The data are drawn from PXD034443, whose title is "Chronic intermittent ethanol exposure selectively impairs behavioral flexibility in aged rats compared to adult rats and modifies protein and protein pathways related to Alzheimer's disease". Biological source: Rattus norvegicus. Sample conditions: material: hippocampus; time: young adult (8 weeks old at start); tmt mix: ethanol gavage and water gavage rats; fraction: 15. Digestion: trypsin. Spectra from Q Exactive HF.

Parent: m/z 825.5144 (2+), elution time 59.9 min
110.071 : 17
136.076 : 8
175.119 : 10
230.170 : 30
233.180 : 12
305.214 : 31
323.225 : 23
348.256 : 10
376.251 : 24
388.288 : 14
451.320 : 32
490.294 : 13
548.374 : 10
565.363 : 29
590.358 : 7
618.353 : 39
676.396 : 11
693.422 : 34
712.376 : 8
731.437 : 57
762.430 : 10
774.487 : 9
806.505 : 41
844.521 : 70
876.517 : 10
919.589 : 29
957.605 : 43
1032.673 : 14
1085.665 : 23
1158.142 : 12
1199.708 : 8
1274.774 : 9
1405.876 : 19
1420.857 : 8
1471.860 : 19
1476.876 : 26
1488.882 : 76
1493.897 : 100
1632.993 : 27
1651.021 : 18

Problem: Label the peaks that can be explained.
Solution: 305.214: intact tag; 348.256: a1; 376.251: b1; 451.320: y1; 490.294: b2; 565.363: y2; 590.358: a3; 618.353: b3; 676.396: y3-NH3; 693.422: y3; 731.437: b4; 806.505: y4; 844.521: b5; 919.589: y5; 957.605: b6; 1032.673: y6; 1085.665: b7; 1199.708: b8; 1274.774: y8

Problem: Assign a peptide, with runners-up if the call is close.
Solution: [TMTpro]-ANQLLLQNK[TMTpro], very strong

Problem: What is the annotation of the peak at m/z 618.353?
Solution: At m/z 618.353: b3, corresponding to the first 3 residues (ANQ), charge 1+.

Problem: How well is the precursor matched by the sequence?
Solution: The error is +1.3 ppm, given a calculated m/z of 825.5133.